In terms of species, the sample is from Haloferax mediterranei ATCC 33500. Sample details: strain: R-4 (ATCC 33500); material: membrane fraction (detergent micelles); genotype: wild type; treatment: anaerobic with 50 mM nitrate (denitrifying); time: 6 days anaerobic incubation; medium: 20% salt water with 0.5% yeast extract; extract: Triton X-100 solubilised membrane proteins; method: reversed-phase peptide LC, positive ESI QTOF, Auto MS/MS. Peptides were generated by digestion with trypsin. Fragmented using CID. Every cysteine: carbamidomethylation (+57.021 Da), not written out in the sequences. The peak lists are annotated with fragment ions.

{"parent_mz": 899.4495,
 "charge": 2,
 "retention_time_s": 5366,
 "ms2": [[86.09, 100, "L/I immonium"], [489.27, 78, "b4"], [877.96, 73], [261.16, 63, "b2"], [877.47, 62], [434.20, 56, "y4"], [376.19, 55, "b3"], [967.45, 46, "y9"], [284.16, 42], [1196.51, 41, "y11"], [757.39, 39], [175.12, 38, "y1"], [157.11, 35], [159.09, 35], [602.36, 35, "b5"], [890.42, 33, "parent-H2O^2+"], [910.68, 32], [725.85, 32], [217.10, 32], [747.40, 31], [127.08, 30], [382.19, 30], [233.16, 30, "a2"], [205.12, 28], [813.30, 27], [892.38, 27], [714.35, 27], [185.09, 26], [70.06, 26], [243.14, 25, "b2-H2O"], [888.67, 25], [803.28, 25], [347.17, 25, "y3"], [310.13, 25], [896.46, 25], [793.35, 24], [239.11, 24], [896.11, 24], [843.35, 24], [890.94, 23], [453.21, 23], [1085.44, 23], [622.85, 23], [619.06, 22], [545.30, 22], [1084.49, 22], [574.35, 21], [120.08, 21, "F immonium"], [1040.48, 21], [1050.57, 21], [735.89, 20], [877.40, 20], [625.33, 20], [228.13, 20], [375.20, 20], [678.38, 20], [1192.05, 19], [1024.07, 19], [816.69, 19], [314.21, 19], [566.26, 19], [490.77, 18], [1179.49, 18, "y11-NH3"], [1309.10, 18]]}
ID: FLDLINDGYDVVSGDR
Match probability: 0.90
Modified residues: none
Elemental formula: C79H120N20O28
Mass error: +14.6 ppm
Share of listed intensity explained: 34%
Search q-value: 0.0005